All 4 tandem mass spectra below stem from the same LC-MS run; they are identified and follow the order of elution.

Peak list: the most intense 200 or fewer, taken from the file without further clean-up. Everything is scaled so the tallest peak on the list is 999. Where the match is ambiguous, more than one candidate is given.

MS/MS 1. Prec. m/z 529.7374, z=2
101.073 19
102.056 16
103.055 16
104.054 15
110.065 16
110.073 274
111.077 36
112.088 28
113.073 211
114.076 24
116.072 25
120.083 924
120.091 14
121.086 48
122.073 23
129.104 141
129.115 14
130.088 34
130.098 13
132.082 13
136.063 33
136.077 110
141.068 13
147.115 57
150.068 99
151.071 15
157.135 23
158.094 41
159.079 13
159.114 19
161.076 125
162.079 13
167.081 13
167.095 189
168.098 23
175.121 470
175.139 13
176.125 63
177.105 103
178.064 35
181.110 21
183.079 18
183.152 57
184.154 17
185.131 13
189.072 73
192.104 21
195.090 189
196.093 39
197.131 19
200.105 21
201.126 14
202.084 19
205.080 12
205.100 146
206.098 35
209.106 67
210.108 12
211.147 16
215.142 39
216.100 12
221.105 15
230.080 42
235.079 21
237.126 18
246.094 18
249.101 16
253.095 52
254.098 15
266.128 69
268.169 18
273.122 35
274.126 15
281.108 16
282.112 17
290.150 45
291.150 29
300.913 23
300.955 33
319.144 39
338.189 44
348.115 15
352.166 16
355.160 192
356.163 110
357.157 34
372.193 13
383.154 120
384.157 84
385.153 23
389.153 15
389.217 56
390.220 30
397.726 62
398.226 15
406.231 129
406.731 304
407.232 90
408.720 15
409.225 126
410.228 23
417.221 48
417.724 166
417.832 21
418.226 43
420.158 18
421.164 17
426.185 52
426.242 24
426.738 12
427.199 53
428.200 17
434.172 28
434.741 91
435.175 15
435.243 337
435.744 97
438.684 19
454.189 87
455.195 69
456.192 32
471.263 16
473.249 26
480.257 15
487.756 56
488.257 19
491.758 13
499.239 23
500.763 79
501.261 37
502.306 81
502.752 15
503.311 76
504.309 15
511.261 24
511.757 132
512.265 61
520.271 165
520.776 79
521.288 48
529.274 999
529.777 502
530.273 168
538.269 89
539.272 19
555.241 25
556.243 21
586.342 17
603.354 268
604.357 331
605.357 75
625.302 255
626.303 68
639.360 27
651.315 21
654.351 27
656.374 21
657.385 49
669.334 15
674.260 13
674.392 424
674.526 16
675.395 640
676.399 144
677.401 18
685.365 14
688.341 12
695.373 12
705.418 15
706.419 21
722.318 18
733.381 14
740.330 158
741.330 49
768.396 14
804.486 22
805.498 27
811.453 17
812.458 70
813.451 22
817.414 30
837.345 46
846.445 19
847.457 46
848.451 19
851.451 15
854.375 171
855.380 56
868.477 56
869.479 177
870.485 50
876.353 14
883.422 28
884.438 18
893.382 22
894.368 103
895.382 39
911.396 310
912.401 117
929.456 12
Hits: {"FGNDSEAYR": "near certain"}
Bond coverage: 8 of 8
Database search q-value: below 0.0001
Protein match: Alpha-glucosidase (KIJ07_08160, A0ABS7V4R3)
Residues whose order the peaks leave open: none
Fragment annotation:
Imm-E: 102.06
Imm-R-NH3: 112.09
Imm-F: 120.08
Imm-F isotope: 121.09
Imm-R: 129.12
Imm-Y: 136.08
y1-NH3: 158.09
y1: 175.12
y1 isotope: 176.13
a2: 177.11
b2: 205.10
b3: 319.14
y2: 338.19
y3: 409.23
y3 isotope: 410.23
b4: 434.17
b4 isotope: 435.18
y4: 538.27
y4 isotope: 539.27
y5: 625.30
y5 isotope: 626.30
y6-H2O: 722.32
y6: 740.33
y6 isotope: 741.33
y7-NH3: 837.35
y7: 854.38
y7 isotope: 855.38
y8-H2O: 893.38
y8-NH3: 894.37
y8: 911.40
y8 isotope: 912.40
Probably co-isolated: GMGHATLVDR, charge 2, m/z 528.77; its peaks: b2 189.07, b3 246.09, y2 290.15, b4 383.15, y3 389.22, b5 454.19, y4 502.31, b6 555.24, y5 603.35, y6 674.39, y7 811.45, y8 868.48

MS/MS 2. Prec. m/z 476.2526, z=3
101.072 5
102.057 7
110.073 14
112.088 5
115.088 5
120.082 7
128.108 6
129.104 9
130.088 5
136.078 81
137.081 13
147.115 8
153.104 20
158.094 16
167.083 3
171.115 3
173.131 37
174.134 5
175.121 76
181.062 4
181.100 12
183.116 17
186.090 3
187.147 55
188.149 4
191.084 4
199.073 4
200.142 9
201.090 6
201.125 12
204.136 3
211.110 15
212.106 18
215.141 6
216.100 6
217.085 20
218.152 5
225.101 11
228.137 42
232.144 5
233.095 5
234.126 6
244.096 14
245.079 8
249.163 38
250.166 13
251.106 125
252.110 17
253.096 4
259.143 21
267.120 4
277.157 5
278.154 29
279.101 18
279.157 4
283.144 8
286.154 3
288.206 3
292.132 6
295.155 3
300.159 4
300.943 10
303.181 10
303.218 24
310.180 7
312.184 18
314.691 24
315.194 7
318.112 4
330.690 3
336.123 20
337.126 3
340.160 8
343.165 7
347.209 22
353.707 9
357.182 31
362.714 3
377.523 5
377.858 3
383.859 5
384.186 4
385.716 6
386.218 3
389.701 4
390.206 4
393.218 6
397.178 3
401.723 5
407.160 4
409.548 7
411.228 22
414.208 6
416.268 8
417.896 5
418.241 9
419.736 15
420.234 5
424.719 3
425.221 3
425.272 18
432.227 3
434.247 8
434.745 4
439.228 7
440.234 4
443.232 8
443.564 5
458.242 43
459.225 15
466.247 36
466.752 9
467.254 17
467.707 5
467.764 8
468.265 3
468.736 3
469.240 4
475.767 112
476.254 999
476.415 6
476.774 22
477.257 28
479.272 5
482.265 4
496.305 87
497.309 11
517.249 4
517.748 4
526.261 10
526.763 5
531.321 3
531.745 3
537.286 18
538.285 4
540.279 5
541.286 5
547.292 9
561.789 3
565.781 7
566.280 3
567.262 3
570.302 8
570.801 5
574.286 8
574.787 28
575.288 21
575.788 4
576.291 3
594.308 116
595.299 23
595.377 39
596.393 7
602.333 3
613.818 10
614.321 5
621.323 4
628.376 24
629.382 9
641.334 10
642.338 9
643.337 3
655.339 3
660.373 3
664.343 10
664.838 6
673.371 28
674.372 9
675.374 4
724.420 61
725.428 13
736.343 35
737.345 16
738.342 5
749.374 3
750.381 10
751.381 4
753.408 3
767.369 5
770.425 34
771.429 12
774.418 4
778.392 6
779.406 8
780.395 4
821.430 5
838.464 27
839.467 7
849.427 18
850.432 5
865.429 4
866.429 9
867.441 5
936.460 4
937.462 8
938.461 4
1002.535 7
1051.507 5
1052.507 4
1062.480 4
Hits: {"VTSHDLNLEDKR": "very likely"}
Bond coverage: 9 of 11
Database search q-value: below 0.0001
Protein match: Glycoside hydrolase family 65 protein (KII88_07535, A0AB35G1C7)
Residues whose order the peaks leave open: D5-L6, E9-D10
Fragment annotation:
Imm-E: 102.06
Imm-H: 110.07
Imm-R-NH3: 112.09
y1-NH3: 158.09
a2: 173.13
a2 isotope: 174.13
y1: 175.12
b2-H2O: 183.12
b2: 201.13
y2: 303.22
y5^2: 330.69
y10^3: 409.55
b4: 425.22
b8-NH3^2: 432.23
y11^3: 443.23
y11^3 isotope: 443.56
prec^3: 476.25
y4: 547.29
y9-NH3^2: 561.79
y9^2: 570.30
y9^2 isotope: 570.80
y10^2: 613.82
y10^2 isotope: 614.32
y11-H2O^2: 655.34
y5: 660.37
y11^2: 664.34
b7-H2O: 749.37
y6: 774.42
y8: 1002.54
Probably co-isolated: LNEVAIHR, charge 2, m/z 476.28; its peaks: b2 228.14, y2 312.18, b3 357.18, y4 496.31, y5 595.38, y6 724.42, y7 838.46

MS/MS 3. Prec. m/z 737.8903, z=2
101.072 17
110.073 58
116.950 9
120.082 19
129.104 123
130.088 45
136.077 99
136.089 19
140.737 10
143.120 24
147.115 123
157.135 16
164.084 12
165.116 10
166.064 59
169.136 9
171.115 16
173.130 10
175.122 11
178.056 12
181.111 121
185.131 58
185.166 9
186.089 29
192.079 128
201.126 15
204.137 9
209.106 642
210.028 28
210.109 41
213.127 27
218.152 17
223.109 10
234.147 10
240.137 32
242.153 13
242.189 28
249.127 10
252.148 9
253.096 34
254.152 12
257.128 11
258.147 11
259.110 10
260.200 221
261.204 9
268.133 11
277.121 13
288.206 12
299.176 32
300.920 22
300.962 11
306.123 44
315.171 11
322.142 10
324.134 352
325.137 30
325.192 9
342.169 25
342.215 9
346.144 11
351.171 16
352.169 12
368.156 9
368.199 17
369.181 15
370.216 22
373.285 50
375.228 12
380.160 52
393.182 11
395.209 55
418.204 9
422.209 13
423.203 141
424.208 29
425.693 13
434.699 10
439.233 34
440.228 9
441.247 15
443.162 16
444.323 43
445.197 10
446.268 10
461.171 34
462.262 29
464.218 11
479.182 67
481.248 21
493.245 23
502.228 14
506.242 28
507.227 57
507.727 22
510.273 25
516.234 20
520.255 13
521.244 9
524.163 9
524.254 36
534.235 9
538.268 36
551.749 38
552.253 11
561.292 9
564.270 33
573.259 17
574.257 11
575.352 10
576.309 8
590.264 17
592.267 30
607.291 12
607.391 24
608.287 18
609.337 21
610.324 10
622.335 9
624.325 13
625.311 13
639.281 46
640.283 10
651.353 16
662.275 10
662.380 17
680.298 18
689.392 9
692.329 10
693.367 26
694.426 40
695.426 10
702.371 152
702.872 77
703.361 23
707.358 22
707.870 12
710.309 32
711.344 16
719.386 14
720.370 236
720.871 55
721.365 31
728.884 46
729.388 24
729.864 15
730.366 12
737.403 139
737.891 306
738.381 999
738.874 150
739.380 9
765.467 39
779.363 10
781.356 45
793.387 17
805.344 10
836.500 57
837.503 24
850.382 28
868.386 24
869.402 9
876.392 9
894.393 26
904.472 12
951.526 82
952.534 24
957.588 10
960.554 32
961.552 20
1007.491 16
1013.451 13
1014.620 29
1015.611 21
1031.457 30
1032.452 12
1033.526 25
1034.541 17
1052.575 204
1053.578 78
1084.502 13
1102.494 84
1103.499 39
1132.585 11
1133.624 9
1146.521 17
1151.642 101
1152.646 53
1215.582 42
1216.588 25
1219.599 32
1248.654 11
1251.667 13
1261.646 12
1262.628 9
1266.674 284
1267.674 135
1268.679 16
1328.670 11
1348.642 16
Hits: {"AHDVTDAASYAILK": "near certain"}
Bond coverage: 13 of 13
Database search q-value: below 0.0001
Residues whose order the peaks leave open: none
Fragment annotation:
Imm-H: 110.07
y1-H2O: 129.10
y1-NH3: 130.09
Imm-Y: 136.08
y1: 147.12
int. AI-CO: 157.14
int. VT-CO: 173.13
a2: 181.11
int. AI: 185.13
int. VT: 201.13
b2: 209.11
b2 isotope: 210.11
y2-H2O: 242.19
int. HD: 253.10
y2: 260.20
y2 isotope: 261.20
b3-H2O: 306.12
int. ASY: 322.14
b3: 324.13
b3 isotope: 325.14
y3: 373.29
int. AASY: 393.18
a4: 395.21
b4: 423.20
b4 isotope: 424.21
b9-H2O^2: 425.69
b9^2: 434.70
y4: 444.32
b5-H2O: 506.24
b10-H2O^2: 507.23
b10-H2O^2 isotope: 507.73
b10^2: 516.23
b5: 524.25
b11^2: 551.75
b11^2 isotope: 552.25
y5: 607.39
b12^2: 608.29
b6: 639.28
b6 isotope: 640.28
y13-H2O^2: 693.37
y6: 694.43
y6 isotope: 695.43
y13^2: 702.37
y13^2 isotope: 702.87
prec-H2O^2: 728.88
prec-H2O^2 isotope: 729.39
prec^2: 737.89
y7: 765.47
b8: 781.36
y8: 836.50
y8 isotope: 837.50
b9-H2O: 850.38
b9: 868.39
y9: 951.53
y9 isotope: 952.53
b10-H2O: 1013.45
b10: 1031.46
b10 isotope: 1032.45
y10: 1052.58
y10 isotope: 1053.58
b11: 1102.49
b11 isotope: 1103.50
y11-H2O: 1133.62
y11: 1151.64
y11 isotope: 1152.65
b12: 1215.58
b12 isotope: 1216.59
y12-H2O: 1248.65
y12: 1266.67
y12 isotope: 1267.67
y12 2nd isotope: 1268.68
b13: 1328.67

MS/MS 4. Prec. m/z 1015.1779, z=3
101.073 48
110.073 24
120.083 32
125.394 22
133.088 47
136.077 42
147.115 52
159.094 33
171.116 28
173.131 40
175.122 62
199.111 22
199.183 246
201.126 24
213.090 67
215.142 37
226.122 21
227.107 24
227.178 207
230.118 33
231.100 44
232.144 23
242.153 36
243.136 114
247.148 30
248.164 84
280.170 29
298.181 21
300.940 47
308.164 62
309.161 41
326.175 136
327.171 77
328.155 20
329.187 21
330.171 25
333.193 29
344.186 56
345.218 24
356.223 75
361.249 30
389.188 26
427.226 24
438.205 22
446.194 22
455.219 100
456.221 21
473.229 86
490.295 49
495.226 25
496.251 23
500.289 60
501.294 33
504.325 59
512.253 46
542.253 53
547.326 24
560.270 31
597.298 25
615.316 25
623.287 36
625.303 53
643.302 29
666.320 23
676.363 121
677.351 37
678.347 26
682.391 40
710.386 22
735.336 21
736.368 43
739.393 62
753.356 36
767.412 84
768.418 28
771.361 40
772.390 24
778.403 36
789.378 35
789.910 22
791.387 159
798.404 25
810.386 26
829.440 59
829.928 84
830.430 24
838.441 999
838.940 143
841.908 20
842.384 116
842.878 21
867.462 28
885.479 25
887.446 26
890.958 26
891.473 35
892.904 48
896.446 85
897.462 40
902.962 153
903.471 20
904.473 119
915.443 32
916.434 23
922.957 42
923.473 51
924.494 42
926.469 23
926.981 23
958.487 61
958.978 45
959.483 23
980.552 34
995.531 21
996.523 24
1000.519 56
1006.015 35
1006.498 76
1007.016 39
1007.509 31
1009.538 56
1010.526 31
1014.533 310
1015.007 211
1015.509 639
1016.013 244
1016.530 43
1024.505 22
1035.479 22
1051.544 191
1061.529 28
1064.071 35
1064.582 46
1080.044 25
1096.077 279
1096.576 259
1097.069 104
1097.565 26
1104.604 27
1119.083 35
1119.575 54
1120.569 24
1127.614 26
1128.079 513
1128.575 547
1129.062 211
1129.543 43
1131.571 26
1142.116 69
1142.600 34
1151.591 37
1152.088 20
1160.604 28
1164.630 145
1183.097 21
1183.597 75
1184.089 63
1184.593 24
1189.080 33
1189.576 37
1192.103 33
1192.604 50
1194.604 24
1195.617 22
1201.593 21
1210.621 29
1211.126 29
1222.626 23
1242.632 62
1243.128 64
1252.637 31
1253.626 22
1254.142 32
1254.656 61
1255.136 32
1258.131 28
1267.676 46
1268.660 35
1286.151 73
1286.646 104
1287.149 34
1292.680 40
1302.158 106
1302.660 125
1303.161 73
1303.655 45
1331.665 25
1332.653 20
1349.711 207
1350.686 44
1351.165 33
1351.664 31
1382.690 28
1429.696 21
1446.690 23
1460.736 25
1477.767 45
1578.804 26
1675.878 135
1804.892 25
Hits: {"ETLESTQPELAADVIDHGM(+15.99)VLTGGGAM(+15.99)LR": "very likely"}
Bond coverage: 17 of 28
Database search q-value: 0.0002
Residues whose order the peaks leave open: E1-T2, P8-L10, V14-I15, G18-V20, G23-L28
Fragment annotation:
Imm-Q: 101.07
Imm-H: 110.07
y1: 175.12
b2-H2O: 213.09
b2: 231.10
int. TQP-H2O: 309.16
b3-H2O: 326.18
int. TQP: 327.17
int. LTGG: 329.19
int. LES: 330.17
b3: 344.19
int. GAM(+15.99)L: 389.19
int. ESTQ: 446.19
b4-H2O: 455.22
b4-H2O isotope: 456.22
b4: 473.23
b5-H2O: 542.25
b5: 560.27
int. PELAAD: 597.30
b6-H2O: 643.30
y7: 677.35
b7-H2O: 771.36
y8: 778.40
b7: 789.38
y16^2: 829.93
y16^2 isotope: 830.43
y17^2: 887.45
y9: 891.47
y18^2: 922.96
y19^2: 958.49
y20-H2O^2: 1006.02
y20-NH3^2: 1006.50
y22-CH4SO^2: 1096.08
y22-CH4SO^2 isotope: 1096.58
y22-CH4SO^2 2nd isotope: 1097.07
y22-CH4SO^2 3rd isotope: 1097.57
y22-H2O^2: 1119.08
y11-H2O: 1119.58
y11-H2O isotope: 1120.57
y22^2: 1128.08
y22^2 isotope: 1128.58
y23-H2O^2: 1183.10
y23-NH3^2: 1183.60
y23-NH3^2 isotope: 1184.09
y23-NH3^2 2nd isotope: 1184.59
y23^2: 1192.10
y23^2 isotope: 1192.60
y12: 1194.60
y12 isotope: 1195.62
y24^2: 1242.63
y24^2 isotope: 1243.13
b12-H2O: 1252.64
y25-CH4SO^2: 1254.14
y13-CH4SO: 1267.68
y25^2: 1286.15
y25^2 isotope: 1286.65
y25^2 2nd isotope: 1287.15
y13: 1331.67
y26^2: 1350.69
y14-NH3: 1429.70
y14: 1446.69
Probably co-isolated: LIEPTQGQLFIDGEEITK, charge 2, m/z 1016.06; its peaks: y1 147.12, b2 227.18, y2 248.16, b3 356.22, y3 361.25, y4 490.30, y6 676.36, b6 682.39, y7 791.39, y8 904.47, b9 980.55, y9 1051.54, y10 1164.63, y12 1349.71, y13 1477.77, y15 1675.88

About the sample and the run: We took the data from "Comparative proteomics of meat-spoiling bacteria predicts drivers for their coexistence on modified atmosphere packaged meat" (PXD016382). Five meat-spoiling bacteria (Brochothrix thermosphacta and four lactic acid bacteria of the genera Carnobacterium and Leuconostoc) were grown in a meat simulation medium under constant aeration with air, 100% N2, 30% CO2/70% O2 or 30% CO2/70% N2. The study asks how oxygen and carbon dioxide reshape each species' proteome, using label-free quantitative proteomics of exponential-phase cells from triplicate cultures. Conditions of this sample: material: bacterial cells; medium: meat simulation medium; time: exponential growth phase. The peptides result from digestion with trypsin. Setup: Q Exactive HF-X, HCD.